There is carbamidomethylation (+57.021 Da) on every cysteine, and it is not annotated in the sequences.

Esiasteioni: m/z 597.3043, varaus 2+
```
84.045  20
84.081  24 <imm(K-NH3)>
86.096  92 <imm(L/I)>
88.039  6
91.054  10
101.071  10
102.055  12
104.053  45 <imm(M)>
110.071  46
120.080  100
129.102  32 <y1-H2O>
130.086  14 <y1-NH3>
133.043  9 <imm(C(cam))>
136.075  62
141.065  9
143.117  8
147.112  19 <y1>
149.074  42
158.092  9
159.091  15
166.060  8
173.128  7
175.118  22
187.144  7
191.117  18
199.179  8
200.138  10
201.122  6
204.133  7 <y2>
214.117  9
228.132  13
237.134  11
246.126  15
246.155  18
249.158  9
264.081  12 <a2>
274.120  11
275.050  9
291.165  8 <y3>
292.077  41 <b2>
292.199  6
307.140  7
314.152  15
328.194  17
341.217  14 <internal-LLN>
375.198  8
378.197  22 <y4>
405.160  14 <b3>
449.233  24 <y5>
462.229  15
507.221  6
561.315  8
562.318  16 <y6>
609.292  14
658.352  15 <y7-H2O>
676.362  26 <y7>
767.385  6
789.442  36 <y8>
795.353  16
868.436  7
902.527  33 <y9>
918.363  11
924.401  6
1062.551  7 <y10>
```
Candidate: MCLLNIASSGK
Certainty: 0.99
Modified residues: only the fixed ones
Calculated mass: 1192.5944 Da
Error: -0.3 ppm
Share of listed intensity explained: 43%
Backbone bonds with an ion: 10 of 10
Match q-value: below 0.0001
Protein: Alpha-1,4 glucan phosphorylase (MEDL_3812, A0A8S3PZL0)
Precursor neutral mass: 1192.594 Da
Order not fixed by the main ion series: none

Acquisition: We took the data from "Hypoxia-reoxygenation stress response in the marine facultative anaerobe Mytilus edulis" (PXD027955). Origin (species): Mytilus edulis. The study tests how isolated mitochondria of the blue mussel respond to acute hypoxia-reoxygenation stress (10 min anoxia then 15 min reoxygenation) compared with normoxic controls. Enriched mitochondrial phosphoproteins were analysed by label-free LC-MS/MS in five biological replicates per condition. enzyme=trypsin. Instrument of acquisition: Q Exactive.